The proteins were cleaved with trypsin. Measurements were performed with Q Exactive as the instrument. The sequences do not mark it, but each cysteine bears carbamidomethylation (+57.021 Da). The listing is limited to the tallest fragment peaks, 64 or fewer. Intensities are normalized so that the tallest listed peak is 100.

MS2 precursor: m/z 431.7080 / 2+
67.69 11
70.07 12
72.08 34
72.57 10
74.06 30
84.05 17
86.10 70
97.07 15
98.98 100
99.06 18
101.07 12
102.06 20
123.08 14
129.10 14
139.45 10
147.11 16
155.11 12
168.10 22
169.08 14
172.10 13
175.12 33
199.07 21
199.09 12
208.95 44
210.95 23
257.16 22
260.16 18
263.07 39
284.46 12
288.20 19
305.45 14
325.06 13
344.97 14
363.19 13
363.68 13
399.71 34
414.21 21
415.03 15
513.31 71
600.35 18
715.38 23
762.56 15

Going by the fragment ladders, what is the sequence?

The 2+ precursor ion, m/z 431.7080, has neutral mass 861.401 Da.

The y-ion series, read from the C-terminus, with a start of 19.018 (water plus a proton):
y1 175.12: +156.10 = R
y2 288.20: +113.08 = L/I
y4 513.31: +225.11 = a mass that would fit P + Q
y5 600.35: +87.04 = S
y6 715.38: +115.03 = D
Between the last y ion and the whole peptide (MH+): 147.03 = M(+15.99)

Putting the steps together: M[Oxidation]DS{225.11}LR. This is not a full sequence. L stands for leucine or isoleucine, which have the same mass.

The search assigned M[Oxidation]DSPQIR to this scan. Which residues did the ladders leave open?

225.11 = PQ (calculated 225.111)
Peptide mass: 861.401 Da (calculated).

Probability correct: 0.99
Interpreted peaks: 70.07: imm(P); 84.05: imm(Q-NH3); 86.10: imm(L/I); 101.07: imm(Q); 175.12: y1; 199.07: b2-CH4SO; 257.16: y4++; 263.07: b2; 288.20: y2; 399.71: p-CH4SO++; 513.31: y4; 600.35: y5; 715.38: y6